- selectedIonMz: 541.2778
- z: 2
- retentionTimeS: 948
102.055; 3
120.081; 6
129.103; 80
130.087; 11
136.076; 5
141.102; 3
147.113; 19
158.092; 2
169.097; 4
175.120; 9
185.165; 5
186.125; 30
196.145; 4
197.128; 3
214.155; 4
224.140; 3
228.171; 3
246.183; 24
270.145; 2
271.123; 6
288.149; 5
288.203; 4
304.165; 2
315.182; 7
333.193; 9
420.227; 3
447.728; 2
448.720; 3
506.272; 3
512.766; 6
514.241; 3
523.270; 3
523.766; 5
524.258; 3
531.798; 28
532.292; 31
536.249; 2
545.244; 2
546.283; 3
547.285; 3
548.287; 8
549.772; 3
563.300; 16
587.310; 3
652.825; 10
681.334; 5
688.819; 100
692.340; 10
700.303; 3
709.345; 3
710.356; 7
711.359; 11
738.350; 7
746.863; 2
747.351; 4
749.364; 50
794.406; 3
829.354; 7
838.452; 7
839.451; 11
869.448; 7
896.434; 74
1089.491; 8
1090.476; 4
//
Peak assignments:
imm E 102.055
imm F 120.081
y1-NH3 158.092
b2-NH3 169.097
y1 175.120
b2 186.125
y2-H2O 288.149
b3-H2O 315.182
b3 333.193
y8(2+) 448.720
y4 506.272
y9(2+) 512.766
y5 563.300
y6 692.340
y7 749.364
y8 896.434
Sequence: GKFGEGSIMR (99%)
PTMs: none
Elemental formula: C46H76N14O14S
Intensity explained: 33%
Bond coverage: 7 of 9
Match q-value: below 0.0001
Source protein: Protein RecA (recA, A0A1M6KZH3)
Precursor neutral mass: 1080.541 Da
Stretches of unproven order: S7-M9

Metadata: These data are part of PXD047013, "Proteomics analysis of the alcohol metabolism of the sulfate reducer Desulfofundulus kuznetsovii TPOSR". The specimen is from Desulfofundulus sp. TPOSR. Conditions of this sample: strain: TPOSR (DSM 110707); genome: GCF_011393055.1; material: cells; treatment: lactate (20 mM) as electron donor; time: mid-exponential phase. Digestion of the proteins employed trypsin. The fragmentation method was HCD, and the measurements were made on Orbitrap Exploris 480.